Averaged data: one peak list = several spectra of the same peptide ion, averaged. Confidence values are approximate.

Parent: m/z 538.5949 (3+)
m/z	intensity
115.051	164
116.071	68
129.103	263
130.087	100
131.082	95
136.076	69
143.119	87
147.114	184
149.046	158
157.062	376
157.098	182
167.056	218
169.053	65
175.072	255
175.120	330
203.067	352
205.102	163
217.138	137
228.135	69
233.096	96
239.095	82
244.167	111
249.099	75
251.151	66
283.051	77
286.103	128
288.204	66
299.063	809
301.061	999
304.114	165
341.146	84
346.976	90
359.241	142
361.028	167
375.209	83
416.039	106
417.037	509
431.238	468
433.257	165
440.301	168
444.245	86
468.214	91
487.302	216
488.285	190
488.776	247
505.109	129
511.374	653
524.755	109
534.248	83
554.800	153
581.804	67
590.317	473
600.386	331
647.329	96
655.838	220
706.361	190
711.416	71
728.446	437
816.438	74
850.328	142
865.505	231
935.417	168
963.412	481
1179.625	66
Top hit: SDTMADQHQLQALR (near certain, 99%)
Chemical formula: C65H108N22O24S | Monoisotopic mass: 1612.7628 Da | Order not fixed by the main ion series: S1-D2, D6-Q7
Annotation: 175.072 -> a2 | 175.120 -> y1 | 203.067 -> b2 | 286.103 -> b3-H2O | 288.204 -> y2 | 304.114 -> b3 | 359.241 -> y3 | 433.257 -> y7++ | 487.302 -> y4 | 488.776 -> y8-NH3++ | 554.800 -> y9++ | 581.804 -> y10-NH3++ | 590.317 -> y10++ | 600.386 -> y5 | 647.329 -> y11-NH3++ | 655.838 -> y11++ | 706.361 -> y12++ | 711.416 -> y6-NH3 | 728.446 -> y6 | 865.505 -> y7 | 1179.625 -> y10

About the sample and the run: Sample organism: Escherichia coli. How were the ions fragmented? By HCD.